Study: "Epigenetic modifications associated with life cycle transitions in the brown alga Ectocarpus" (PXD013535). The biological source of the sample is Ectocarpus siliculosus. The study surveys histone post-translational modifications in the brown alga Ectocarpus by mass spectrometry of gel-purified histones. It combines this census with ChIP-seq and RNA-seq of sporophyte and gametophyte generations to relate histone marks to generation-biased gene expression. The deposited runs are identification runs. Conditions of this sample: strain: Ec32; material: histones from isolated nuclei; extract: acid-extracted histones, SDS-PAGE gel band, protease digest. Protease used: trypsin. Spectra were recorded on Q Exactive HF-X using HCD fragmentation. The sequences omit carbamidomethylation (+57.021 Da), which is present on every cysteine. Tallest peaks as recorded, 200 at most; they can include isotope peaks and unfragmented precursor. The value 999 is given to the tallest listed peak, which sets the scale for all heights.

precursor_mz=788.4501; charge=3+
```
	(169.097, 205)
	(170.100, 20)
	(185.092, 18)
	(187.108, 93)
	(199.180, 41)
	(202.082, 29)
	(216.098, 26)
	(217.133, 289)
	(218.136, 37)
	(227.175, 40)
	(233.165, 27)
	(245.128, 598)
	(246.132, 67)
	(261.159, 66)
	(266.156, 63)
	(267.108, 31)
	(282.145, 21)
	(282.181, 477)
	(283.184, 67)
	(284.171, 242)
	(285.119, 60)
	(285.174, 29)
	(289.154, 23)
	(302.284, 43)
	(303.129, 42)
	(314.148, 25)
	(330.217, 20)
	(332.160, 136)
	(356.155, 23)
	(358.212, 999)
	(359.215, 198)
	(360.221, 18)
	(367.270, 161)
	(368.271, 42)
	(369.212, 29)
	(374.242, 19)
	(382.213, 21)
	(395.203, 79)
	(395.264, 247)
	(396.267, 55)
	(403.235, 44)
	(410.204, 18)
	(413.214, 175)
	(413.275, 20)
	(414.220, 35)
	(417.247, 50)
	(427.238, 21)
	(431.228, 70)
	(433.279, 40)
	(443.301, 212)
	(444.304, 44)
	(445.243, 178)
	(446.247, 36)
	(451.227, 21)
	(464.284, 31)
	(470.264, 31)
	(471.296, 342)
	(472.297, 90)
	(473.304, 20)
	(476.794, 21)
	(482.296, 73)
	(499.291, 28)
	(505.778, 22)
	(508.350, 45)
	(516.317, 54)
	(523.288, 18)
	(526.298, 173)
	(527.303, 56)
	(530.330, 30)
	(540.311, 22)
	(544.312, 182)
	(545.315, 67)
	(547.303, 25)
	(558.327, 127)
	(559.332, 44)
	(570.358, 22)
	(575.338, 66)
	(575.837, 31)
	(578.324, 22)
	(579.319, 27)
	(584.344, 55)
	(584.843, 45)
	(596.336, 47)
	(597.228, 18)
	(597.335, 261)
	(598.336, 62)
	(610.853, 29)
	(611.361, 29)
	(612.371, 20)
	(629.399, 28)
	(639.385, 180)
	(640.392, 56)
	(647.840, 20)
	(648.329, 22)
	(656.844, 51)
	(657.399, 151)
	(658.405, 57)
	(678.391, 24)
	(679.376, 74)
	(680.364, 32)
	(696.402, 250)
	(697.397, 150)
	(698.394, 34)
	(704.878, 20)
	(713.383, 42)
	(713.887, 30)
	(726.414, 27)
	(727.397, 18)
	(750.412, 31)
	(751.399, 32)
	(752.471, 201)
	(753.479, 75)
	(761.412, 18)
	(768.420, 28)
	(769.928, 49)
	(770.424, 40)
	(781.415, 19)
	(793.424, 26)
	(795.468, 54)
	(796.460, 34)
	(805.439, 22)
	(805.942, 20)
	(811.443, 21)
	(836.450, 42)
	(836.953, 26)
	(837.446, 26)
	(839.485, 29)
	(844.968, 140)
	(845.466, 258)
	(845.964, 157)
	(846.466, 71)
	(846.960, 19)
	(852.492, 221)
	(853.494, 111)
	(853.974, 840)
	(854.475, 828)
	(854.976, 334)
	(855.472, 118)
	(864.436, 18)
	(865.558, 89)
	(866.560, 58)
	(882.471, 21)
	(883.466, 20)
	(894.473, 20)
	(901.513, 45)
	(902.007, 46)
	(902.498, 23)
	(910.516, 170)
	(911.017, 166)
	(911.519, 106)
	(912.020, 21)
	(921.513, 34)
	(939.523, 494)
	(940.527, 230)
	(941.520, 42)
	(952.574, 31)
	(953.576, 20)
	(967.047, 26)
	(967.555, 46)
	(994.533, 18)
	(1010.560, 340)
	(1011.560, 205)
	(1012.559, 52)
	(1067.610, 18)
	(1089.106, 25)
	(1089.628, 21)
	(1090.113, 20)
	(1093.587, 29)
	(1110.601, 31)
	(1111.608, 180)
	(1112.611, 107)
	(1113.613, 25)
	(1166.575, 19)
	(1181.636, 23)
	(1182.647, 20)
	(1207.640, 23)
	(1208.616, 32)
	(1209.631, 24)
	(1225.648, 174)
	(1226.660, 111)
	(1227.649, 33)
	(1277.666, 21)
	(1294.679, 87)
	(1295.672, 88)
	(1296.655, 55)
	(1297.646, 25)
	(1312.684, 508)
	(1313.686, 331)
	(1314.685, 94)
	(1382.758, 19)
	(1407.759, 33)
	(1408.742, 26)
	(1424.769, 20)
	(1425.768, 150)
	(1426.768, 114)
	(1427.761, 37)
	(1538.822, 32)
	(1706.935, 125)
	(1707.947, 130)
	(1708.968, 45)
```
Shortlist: {"VSPFLIPALISNTASGVVAIEHK": "99%"}
Molecular formula: C109H179N27O31; Error: +1.0 ppm; Share of listed intensity explained: 82%; Cleavages seen: 18 of 22; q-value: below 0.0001; Protein match: Nodulation protein E (KAS, D8LRQ2); Taxon: Ectocarpus siliculosus; Measured neutral mass: 2362.328 Da; Stretches of unproven order: V1-S2, P3-F4, P7-A8, H22-K23
Explained peaks:
358.212,int(PFL)
853.974,y17(2+)
854.475,y17(2+) isotope
245.128,int(PF)
1312.684,y13
939.523,y9
282.181,int(IPA)
471.296,int(PFLI)
1010.560,y10
854.976,y17(2+) 2nd isotope
1313.686,y13 isotope
217.133,int(PF-28)
597.335,y5
845.466,y17-17(2+)
696.402,y6
395.264,int(LIPA)
284.171,y2
940.527,y9 isotope
852.492,y8
1011.560,y10 isotope
169.097,b2-18
359.215,int(PFL) isotope
544.312,b5
639.385,b6-18
1111.608,y11
445.243,int(SPFL)
413.214,y3
1225.648,y12
526.298,y4
910.516,y18(2+)
911.017,y18(2+) isotope
845.964,y17-17(2+) isotope
657.399,b6
1425.768,y14
844.968,y17-18(2+)
332.160,int(SPF)
1707.947,y17 isotope
1706.935,y17
855.472,y17(2+) 3rd isotope
1426.768,y14 isotope
1226.660,y12 isotope
853.494,y8 isotope
1112.611,y11 isotope
911.519,y18(2+) 2nd isotope
1314.685,y13 2nd isotope
187.108,b2
472.297,int(PFLI) isotope
1295.672,y13-18 isotope
1294.679,y13-18
395.203,y3-18
679.376,y6-17
482.296,int(PALIS)
846.466,y17-17(2+) 2nd isotope
431.228,b4
545.315,b5 isotope
246.132,int(PF) isotope
283.184,int(IPA) isotope
261.159,int(FL)
598.336,y5 isotope
285.119,int(SNT-18)
658.405,b6 isotope
527.303,y4 isotope
640.392,b6-18 isotope
396.267,int(LIPA) isotope
795.468,y7
516.317,a5
1012.559,y10 2nd isotope
656.844,y13(2+)
769.928,y15(2+)
596.336,int(PALISN)
902.007,y18-18(2+) isotope
901.513,y18-18(2+)
403.235,a4
713.383,y14(2+)
303.129,int(SNT)
199.180,int(LI-28)
770.424,y15(2+) isotope
227.175,int(LI)
218.136,int(PF-28) isotope
1427.761,y14 2nd isotope
446.247,int(SPFL) isotope
414.220,y3 isotope
921.513,y9-18
1407.759,y14-18
1208.616,y12-17
470.264,y9(2+)
267.108,int(EH)
713.887,y14(2+) isotope
285.174,y2 isotope
202.082,int(SN)
629.399,a6
233.165,int(FL-28)
579.319,y5-18
726.414,y21(3+)
216.098,int(NT)
1408.742,y14-17
1113.613,y11 2nd isotope
314.148,int(SPF-18)
547.303,y11-18(2+)
678.391,y6-18
1207.640,y12-18
648.329,y13-17(2+)
912.020,y18(2+) 3rd isotope
451.227,int(AIEH)
647.840,y13-18(2+)
473.304,int(PFLI) 2nd isotope
704.878,y14-17(2+)
170.100,b2-18 isotope
374.242,int(FLI)
846.960,y17-17(2+) 3rd isotope
761.412,y15-17(2+)
360.221,int(PFL) 2nd isotope
185.092,int(SP)